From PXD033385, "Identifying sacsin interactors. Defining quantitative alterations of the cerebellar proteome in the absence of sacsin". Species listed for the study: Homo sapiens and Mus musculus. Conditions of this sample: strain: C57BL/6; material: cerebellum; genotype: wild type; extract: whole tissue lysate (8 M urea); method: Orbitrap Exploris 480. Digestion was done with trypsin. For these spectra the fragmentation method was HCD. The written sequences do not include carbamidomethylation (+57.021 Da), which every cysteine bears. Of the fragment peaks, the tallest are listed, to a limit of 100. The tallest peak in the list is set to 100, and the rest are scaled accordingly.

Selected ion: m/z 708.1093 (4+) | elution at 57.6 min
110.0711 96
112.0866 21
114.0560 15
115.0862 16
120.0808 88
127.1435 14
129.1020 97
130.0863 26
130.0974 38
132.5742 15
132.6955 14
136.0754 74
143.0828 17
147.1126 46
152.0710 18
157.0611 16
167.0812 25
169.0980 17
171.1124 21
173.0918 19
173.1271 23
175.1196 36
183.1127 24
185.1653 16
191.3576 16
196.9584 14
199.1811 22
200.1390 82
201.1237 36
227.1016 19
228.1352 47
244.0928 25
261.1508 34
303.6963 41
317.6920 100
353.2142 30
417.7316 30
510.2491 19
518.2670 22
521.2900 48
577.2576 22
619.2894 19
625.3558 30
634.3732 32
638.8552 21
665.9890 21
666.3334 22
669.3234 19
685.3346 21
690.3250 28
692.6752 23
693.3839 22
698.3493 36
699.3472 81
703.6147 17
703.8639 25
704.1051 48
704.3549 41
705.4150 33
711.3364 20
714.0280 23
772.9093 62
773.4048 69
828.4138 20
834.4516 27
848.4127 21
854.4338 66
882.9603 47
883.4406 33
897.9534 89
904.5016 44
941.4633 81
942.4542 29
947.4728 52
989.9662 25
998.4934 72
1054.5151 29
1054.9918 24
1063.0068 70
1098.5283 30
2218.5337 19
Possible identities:
* RHLNLAENSSYMHVYRELEQAIR | high, 90%
Modified residues: none
Precursor mass error: -2.1 ppm
Bonds covered: 10 of 22
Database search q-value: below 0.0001
Protein's organism: Mus musculus
Observed mass: 2828.408 Da
Residues whose order the peaks leave open: R1-N4, M12-H13, V14-I22
Peaks accounted for:
175.1196: y1
638.8552: y10^2+
772.9093: y12^2+
854.4338: y13^2+
897.9534: y14^2+
941.4633: y15^2+
998.4934: y16^2+
665.9890: y16^3+
1063.0068: y17^2+
1098.5283: y18^2+
521.2900: b4
261.1508: b4^2+
634.3732: b5
317.6920: b5^2+
705.4150: b6
353.2142: b6^2+
834.4516: b7
417.7316: b7^2+
518.2670: b9^2+
989.9662: y16-NH3^2+
1054.5151: y17-NH3^2+
703.6147: p-H2O^4+
703.8639: p-NH3^4+
200.1390: internal-LN-CO
228.1352: internal-LN
244.0928: internal-EN
110.0711: immonium H
112.0866: immonium R-NH3
136.0754: immonium Y
773.4048: y12^2+ 13C